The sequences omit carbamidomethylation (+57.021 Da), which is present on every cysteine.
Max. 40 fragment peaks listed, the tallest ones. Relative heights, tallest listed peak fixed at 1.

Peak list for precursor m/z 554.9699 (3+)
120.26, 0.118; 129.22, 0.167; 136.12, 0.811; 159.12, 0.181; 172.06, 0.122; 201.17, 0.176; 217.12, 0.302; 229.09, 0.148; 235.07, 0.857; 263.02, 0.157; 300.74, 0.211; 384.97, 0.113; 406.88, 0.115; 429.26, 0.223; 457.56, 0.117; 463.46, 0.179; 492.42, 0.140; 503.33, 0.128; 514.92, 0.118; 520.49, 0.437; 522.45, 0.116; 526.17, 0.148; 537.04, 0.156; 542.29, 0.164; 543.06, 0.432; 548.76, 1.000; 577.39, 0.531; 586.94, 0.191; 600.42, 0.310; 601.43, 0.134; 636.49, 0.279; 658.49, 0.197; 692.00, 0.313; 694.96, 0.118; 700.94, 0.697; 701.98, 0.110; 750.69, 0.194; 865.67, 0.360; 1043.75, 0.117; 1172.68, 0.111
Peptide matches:
  YVEVEADLKQVLEK, 90%
Mods: none; Calculated mass: 1661.8876 Da; Error: +0.2 ppm; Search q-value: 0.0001; Observed mass: 1661.888 Da
Fragment annotation: 129.22 [y1-H2O] | 136.12 [Imm-Y] | 235.07 [a2] | 263.02 [b2] | 429.26 [y7++] | 522.45 [y9++] | 586.94 [y10++] | 636.49 [y11++] | 692.00 [y12-H2O++] | 700.94 [y12++] | 750.69 [y13++] | 1043.75 [y9] | 1172.68 [y10]

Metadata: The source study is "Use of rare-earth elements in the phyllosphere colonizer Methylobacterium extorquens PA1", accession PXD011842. This sample is of Methylorubrum extorquens PA1 origin. Experimental condition: strain: PA1; material: bacterial cells; setting: in planta (Arabidopsis thaliana phyllosphere). The digesting enzyme was trypsin. Mass spectrometer Orbitrap Fusion, fragmentation HCD. The fragment scans are low resolution (about ±0.5 m/z).